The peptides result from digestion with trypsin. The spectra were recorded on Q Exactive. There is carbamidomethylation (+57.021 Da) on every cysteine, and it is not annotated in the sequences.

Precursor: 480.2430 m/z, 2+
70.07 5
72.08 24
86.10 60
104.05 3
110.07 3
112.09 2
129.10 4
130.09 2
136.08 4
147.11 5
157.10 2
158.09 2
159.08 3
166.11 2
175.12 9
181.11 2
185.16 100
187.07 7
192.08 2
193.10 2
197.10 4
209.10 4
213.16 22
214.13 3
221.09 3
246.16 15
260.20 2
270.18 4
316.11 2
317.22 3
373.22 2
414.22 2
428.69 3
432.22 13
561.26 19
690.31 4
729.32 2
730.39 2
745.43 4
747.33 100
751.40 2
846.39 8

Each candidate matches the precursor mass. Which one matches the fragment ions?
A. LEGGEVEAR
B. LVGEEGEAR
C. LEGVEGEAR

Selected: B, LVGEEGEAR. For the b and y ions, the match counts are 3 for A, 9 for B and 5 for C.

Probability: 0.99
Fragment matches:
* 175.12 = y1
* 246.16 = y2
* 432.22 = y4
* 561.26 = y5
* 690.31 = y6
* 747.33 = y7
* 846.39 = y8
* 213.16 = b2
* 270.18 = b3
* 158.09 = y1-NH3
* 729.32 = y7-H2O
* 185.16 = a2
* 129.10 = internal-VG-CO
* 157.10 = internal-VG
* 159.08 = internal-GE-CO
* 187.07 = internal-GE
* 316.11 = internal-GEE
* 72.08 = V immonium
* 86.10 = L/I immonium
* 112.09 = R-NH3 immonium